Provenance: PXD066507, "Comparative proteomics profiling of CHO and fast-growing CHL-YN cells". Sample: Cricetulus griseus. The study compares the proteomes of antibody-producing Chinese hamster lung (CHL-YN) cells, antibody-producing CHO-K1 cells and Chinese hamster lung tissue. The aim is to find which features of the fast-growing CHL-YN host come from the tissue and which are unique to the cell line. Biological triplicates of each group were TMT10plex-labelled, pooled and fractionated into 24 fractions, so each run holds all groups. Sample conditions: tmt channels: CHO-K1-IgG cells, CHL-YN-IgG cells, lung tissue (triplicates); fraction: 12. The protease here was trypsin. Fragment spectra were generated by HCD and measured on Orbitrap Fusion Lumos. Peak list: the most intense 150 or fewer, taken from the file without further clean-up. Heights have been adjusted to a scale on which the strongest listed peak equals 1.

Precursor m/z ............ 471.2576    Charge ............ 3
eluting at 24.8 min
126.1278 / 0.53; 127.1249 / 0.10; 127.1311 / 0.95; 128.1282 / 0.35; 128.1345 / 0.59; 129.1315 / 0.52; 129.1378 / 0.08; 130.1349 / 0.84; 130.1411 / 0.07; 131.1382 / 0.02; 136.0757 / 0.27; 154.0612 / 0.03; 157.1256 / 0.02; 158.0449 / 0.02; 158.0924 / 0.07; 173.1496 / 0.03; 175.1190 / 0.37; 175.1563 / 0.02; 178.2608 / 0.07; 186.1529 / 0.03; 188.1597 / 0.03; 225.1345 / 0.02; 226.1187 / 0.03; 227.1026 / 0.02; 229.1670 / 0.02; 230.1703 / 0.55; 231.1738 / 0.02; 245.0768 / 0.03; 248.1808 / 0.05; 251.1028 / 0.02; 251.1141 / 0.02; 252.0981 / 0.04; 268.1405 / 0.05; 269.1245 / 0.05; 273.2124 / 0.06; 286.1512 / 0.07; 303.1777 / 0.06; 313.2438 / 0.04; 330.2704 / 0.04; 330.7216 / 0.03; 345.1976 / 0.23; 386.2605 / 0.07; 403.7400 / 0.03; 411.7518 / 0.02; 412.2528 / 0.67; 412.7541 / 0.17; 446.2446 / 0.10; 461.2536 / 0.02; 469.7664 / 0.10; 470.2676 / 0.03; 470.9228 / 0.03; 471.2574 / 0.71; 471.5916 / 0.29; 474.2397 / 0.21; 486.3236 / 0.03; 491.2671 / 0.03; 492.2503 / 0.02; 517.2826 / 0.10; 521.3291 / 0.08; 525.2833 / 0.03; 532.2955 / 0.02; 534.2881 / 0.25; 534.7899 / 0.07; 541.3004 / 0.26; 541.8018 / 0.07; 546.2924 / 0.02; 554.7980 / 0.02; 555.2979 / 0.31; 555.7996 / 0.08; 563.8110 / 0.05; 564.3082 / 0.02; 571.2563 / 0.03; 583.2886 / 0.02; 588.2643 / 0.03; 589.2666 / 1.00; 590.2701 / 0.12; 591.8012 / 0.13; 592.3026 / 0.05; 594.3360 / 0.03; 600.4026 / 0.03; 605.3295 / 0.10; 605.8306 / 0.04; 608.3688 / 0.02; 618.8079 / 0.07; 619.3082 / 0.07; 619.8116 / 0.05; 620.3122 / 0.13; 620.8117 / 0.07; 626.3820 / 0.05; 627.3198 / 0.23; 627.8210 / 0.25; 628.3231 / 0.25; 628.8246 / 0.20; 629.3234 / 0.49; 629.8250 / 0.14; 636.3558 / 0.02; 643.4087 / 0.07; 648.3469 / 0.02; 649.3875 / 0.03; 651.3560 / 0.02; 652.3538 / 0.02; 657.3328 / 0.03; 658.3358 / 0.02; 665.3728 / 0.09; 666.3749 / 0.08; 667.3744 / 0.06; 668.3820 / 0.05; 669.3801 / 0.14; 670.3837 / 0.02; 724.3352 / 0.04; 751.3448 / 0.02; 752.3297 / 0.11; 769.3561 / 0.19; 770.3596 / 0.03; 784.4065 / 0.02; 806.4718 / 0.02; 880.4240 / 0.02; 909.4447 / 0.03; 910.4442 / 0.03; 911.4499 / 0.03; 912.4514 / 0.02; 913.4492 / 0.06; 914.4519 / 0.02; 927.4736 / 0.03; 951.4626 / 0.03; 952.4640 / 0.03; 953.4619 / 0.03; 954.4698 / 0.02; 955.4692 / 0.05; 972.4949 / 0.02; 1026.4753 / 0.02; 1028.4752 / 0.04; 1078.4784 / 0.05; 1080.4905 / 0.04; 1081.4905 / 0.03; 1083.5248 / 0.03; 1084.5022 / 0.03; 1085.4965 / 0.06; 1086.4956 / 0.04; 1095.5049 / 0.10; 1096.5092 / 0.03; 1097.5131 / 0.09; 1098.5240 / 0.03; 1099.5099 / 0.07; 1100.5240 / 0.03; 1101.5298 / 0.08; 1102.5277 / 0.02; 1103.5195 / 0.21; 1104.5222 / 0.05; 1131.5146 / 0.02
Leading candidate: (tmt)-DEDYK(tmt)QR
How sure: 0.99
Molecular formula: C55[13C]8H100N14[15N]2O20; Monoisotopic mass: 1410.7509 Da; Mass error: +0.1 ppm; Precursor neutral mass: 1410.751 Da; Order taken from the database: none
Identified fragments:
126.1278  reporter
127.1249  reporter
127.1311  reporter
128.1282  reporter
128.1345  reporter
129.1315  reporter
129.1378  reporter
130.1349  reporter
130.1411  reporter
131.1382  reporter
136.0757  immonium Y
158.0924  y1-NH3
175.1190  y1
230.1703  cleaved tag
231.1738  cleaved tag+i
245.0768  int. ED
286.1512  y2-NH3
303.1777  y2
330.7216  y3^2
345.1976  b1
403.7400  y4-NH3^2
412.2528  y4^2
412.7541  y4^2+i
446.2446  a2
461.2536  y5-NH3^2
471.2574  prec^3
471.5916  prec^3+i
474.2397  b2
486.3236  int. K(tmt)Q
521.3291  int. YK(tmt)
525.2833  y6-H2O^2
534.2881  y6^2
534.7899  y6^2+i
546.2924  b5-H2O^2
555.2979  b5^2
555.7996  b5^2+i
571.2563  b3-H2O
589.2666  b3
590.2701  b3+i
636.3558  int. DYK(tmt)
643.4087  y3-NH3
649.3875  int. YK(tmt)Q
724.3352  a4
752.3297  b4
806.4718  y4-NH3